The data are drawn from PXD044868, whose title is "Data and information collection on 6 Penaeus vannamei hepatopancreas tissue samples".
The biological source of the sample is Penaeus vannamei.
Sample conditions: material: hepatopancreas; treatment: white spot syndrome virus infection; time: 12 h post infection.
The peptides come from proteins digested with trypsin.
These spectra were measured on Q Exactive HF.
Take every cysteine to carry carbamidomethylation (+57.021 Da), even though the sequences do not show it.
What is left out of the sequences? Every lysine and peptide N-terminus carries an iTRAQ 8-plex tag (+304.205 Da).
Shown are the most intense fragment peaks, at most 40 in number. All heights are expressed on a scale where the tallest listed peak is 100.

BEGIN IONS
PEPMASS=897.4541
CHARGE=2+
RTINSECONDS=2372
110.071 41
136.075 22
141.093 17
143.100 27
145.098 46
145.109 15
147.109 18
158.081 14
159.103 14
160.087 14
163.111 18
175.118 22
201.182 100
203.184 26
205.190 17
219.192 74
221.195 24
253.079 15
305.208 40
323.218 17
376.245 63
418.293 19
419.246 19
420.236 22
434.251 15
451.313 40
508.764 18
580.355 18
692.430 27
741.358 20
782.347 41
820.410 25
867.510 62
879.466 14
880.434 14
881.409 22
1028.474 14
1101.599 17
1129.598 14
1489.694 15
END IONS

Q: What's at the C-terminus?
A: Lysine (K).

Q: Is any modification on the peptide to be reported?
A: Negative.

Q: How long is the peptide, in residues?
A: Peptide length = 10 residues.

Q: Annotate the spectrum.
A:
451.313  y1
580.355  y2
376.245  b1
782.347  b4
881.409  b5
1028.474  b6
305.208  whole tag

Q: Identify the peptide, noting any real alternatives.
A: ACMDVFADEK
Probability correct: 0.99